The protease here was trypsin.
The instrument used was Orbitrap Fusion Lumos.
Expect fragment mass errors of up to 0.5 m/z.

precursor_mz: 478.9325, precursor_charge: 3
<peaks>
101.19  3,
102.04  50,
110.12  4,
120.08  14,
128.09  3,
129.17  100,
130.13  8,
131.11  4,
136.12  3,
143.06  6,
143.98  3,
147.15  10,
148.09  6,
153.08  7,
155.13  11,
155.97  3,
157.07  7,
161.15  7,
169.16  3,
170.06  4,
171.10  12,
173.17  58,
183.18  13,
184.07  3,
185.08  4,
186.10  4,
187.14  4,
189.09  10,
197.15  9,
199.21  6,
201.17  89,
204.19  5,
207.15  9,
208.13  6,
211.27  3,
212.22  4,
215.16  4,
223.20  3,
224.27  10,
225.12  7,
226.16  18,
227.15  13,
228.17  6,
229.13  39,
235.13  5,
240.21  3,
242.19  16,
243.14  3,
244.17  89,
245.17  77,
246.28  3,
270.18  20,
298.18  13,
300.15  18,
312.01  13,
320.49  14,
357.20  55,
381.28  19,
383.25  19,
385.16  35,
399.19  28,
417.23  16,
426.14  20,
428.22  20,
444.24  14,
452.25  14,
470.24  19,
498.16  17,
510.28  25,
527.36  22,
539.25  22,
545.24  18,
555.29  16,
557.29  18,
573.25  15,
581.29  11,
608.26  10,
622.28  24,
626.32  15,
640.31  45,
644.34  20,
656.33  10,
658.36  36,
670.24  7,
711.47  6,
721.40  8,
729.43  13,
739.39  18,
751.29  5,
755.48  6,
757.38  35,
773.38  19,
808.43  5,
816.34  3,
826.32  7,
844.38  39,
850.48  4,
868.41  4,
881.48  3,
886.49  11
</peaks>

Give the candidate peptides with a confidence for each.
TAALVEEVYLAQK (confident)

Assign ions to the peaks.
[(129.17, "y1-H2O"), (136.12, "imm. Y"), (147.15, "y1"), (155.13, "b2-H2O"), (173.17, "b2"), (226.16, "b3-H2O"), (244.17, "b3"), (357.20, "b4"), (426.14, "y7++"), (545.24, "b10++"), (622.28, "y5"), (721.40, "y6"), (850.48, "y7")]

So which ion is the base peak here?
The peak at m/z 129.17 comes from y1-H2O, that is, the last residue (K), charge 1+ after loss of water.

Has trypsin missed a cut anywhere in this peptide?
None.

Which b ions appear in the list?
b2, b3, b4 and b10.

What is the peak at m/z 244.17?
For m/z 244.17, the assignment is b3: the first 3 residues (TAA), charge 1+.